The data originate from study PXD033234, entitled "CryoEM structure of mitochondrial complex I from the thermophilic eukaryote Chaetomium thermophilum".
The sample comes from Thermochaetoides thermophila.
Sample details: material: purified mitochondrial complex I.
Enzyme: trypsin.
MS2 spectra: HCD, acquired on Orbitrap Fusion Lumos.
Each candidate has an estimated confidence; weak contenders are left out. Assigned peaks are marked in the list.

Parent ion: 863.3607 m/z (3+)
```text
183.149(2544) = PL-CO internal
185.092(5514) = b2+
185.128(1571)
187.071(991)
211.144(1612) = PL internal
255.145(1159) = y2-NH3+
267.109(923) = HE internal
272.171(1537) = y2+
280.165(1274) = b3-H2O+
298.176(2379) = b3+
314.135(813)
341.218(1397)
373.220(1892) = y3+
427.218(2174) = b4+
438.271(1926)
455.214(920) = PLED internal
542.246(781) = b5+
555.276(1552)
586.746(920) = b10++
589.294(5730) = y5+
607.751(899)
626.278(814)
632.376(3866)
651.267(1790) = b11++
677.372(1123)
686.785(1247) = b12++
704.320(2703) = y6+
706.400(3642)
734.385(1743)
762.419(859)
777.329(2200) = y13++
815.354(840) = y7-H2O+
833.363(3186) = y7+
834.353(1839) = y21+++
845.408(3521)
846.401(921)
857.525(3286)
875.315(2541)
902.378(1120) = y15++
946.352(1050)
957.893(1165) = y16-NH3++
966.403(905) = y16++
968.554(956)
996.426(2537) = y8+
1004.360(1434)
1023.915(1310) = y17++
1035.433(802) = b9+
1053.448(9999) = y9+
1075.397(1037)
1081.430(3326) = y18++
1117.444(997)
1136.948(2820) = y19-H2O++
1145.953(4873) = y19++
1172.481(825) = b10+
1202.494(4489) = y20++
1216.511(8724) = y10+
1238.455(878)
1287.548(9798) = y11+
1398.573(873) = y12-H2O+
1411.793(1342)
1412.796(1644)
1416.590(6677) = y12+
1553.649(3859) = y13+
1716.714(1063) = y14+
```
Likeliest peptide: SPLEDDQSYHEAYGYEDSETPR (99%)
Bonds covered: 19 of 21
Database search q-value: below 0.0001
Order not fixed by the main ion series: S18-E19, P21-R22